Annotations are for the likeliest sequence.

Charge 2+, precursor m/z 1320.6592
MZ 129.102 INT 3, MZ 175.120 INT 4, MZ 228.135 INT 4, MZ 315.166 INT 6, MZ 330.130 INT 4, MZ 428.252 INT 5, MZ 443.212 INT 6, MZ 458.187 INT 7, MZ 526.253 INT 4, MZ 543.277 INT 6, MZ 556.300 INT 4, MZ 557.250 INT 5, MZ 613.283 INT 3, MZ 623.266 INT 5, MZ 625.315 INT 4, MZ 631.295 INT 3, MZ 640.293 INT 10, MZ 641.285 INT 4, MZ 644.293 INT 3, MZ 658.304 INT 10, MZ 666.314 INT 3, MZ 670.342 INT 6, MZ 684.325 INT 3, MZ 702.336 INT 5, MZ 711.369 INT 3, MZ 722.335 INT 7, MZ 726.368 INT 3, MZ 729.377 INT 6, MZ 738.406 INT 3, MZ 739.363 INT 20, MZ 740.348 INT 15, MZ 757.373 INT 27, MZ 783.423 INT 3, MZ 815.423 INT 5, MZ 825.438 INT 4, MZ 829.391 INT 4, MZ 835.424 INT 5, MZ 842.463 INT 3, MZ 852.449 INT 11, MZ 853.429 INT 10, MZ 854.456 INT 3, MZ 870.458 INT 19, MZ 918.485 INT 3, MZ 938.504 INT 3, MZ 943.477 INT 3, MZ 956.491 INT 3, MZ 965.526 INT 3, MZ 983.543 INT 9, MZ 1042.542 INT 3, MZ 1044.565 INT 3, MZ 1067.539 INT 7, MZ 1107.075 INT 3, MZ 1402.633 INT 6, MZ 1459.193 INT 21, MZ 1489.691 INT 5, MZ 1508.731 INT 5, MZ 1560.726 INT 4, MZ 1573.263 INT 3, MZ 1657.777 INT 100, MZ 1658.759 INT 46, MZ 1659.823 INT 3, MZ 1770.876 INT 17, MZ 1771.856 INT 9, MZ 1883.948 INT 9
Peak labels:
- y1 +R, 175.120
- y8, 938.504
- y9 +E, 1067.539
- y13, 1489.691
- y14 +A, 1560.726
- y15 +P, 1657.777
- y15(2+), 829.391
- y16 +I, 1770.876
- y17 +I, 1883.948
- b3 +SLN, 315.166
- b4 +L, 428.252
- b5 +D, 543.277
- b6 +D, 658.304
- b7 +V, 757.373
- b8 +I, 870.458
- b9 +I, 983.543
- b5-NH3, 526.253
- b6-H2O, 640.293
- b6-NH3, 641.285
- b7-H2O, 739.363
- b7-NH3, 740.348
- b8-H2O, 852.449
- b8-NH3, 853.429
- b9-H2O, 965.526
- a7, 729.377
- a8, 842.463
- int. LN, 228.135
- int. DDV, 330.130
- int. LDDV, 443.212
- int. NLDD, 458.187
Proposed peptides:
1. SLNLDDVIIPASGYDEEFSSSLIR (99%)
Mods: none
Formula: C116H182N28O42
Precursor error: +2.7 ppm
Intensity explained: 63%
Backbone bonds with an ion: 12 of 23
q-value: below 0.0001
Taxon: Akkermansia muciniphila
Measured neutral mass: 2639.304 Da
Residues the ladder does not order: S1-N3, S12-D15, E17-I23

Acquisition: The specimen is from Akkermansia muciniphila ATCC BAA-835. Conditions of this sample: strain: MucT (ATCC BAA-835); material: cells; medium: basal medium; treatment: vehicle control; time: 12 h. Proteolysis was carried out with trypsin. Mass spectrometer Orbitrap Exploris 480, fragmentation HCD.